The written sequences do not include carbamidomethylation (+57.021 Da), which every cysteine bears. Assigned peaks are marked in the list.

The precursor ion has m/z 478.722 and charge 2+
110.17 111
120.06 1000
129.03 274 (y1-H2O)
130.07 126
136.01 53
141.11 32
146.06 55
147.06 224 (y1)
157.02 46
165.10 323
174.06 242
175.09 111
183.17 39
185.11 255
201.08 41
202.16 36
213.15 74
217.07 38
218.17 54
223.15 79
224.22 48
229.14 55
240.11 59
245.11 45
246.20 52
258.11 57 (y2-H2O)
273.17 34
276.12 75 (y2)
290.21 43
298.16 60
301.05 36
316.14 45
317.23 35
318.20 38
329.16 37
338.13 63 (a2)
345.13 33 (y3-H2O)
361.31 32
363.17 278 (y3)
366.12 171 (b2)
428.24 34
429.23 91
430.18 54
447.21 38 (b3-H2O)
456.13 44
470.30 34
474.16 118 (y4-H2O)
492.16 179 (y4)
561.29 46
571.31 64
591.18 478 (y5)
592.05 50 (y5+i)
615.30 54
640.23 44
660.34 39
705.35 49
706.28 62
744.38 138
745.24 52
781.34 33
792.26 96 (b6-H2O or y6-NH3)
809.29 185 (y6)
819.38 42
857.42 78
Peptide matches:
* FW[+31.9898]VESEK	good
Mods: dioxidation on W2; Calculated mass: 955.4287 Da; Explained intensity: 35%; Bonds covered: 6 of 6; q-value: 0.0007; Precursor neutral mass: 955.429 Da; Order not fixed by the main ion series: none

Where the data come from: Organism(s): Salmonella phage SPN3US. Cells pelleted, boiled in SDS buffer, separated on 12% SDS-PAGE, each lane cut into six slices, reduced (TCEP), alkylated (iodoacetamide), trypsin digested in gel; HPLC-ESI-MS/MS on Orbitrap Fusion Lumos. Recorded for this sample: material: cells; medium: M9CA medium with glucose. Proteins were cut into peptides with trypsin. The mass spectrometer was Orbitrap Fusion Lumos. MS2 resolution: low (0.5 m/z tolerance).